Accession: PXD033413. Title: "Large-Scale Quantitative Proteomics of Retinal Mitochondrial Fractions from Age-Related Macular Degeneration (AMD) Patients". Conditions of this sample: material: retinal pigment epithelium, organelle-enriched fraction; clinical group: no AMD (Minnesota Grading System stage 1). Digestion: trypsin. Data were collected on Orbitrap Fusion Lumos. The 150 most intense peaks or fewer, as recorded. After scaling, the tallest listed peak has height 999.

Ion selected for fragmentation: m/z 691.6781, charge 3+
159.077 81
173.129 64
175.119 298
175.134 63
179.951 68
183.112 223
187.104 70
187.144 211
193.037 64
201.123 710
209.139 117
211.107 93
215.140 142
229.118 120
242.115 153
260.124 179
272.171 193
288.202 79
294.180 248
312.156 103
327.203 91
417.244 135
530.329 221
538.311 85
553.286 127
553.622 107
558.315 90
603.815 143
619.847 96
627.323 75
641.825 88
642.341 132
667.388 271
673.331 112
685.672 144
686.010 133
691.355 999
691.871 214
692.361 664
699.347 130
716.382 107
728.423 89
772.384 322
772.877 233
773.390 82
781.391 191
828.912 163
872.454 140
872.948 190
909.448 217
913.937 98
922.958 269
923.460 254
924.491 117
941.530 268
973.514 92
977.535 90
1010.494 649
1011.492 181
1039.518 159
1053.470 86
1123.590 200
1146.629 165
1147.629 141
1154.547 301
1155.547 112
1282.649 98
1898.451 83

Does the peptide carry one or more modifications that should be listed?
No, none to report.

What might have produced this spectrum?
EVTSLFNKDDEQHLLER
Certainty: 0.99

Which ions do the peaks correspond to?
y1 = 175.119, a2 = 201.123, b2-H2O = 211.107, b2 = 229.118, b3-H2O = 312.156, y3 = 417.244, y4 = 530.329, y10++ = 641.825, y5 = 667.388, precursor-H2O+++ = 685.672, precursor-H2O+++ M+1 = 686.010, y12++ = 772.384, b14++ = 828.912, y14++ = 872.454, y14++ M+1 = 872.948, y15-H2O++ = 913.937, y15++ = 922.958, y15++ M+1 = 923.460, y7 = 924.491, y8 = 1039.518, y9 = 1154.547, y9 M+1 = 1155.547, y10 = 1282.649

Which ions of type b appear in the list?
b2 and b14.

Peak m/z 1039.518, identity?
m/z 1039.518: y8, the last 8 residues (DEQHLLER), charge 1+.